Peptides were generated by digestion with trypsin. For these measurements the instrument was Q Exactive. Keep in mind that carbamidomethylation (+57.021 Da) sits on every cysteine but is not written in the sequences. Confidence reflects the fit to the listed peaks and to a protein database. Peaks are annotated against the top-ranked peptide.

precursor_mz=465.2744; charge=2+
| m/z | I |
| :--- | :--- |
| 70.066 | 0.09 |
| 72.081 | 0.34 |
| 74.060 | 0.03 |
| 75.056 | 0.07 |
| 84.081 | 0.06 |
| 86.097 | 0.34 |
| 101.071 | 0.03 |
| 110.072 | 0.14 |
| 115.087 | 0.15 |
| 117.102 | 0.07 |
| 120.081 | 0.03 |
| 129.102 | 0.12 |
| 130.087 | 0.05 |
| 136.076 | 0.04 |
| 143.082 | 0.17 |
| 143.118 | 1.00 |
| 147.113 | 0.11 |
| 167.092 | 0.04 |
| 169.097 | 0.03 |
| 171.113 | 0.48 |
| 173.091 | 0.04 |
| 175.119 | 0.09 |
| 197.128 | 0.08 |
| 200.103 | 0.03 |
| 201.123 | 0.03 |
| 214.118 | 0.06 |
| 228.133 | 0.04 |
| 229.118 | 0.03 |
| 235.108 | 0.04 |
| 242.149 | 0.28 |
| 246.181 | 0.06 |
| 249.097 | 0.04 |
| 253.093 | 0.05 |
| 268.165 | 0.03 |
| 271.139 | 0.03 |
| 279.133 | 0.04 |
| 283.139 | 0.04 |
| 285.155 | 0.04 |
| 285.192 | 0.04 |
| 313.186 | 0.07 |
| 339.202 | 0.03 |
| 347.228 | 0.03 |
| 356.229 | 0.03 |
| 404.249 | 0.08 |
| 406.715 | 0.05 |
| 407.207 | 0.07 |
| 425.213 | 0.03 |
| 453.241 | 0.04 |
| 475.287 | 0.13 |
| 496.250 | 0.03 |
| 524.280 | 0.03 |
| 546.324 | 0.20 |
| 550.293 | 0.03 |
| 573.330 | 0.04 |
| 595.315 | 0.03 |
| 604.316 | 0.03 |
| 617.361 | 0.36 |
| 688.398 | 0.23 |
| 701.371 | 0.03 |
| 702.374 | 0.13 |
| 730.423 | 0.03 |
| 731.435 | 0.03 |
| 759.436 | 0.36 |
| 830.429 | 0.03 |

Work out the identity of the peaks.
147.113 y1 +K; 246.181 y2 +V; 347.228 y3 +T; 404.249 y4 +G; 475.287 y5 +A; 546.324 y6 +A; 617.361 y7 +A; 688.398 y8 +A; 759.436 y9 +A; 171.113 b2 +GI; 242.149 b3 +A; 313.186 b4 +A; 129.102 y1-H2O; 130.087 y1-NH3; 143.118 a2; 285.192 a4; 115.087 internal AA-CO; 143.082 internal AA; 200.103 internal AAG; 201.123 internal TV; 214.118 internal AAA; 271.139 internal AAAG; 285.155 internal AAAA; 72.081 imm. V; 74.060 imm. T; 84.081 imm. K-NH3; 86.097 imm. L/I

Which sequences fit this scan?
GIAAAAAGTVK
P(correct): 0.99

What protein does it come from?
Betaine-aldehyde dehydrogenase (RAM_13295, A0A9R0NUZ7), residues 233 to 243.

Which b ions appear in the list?
b2, b3 and b4.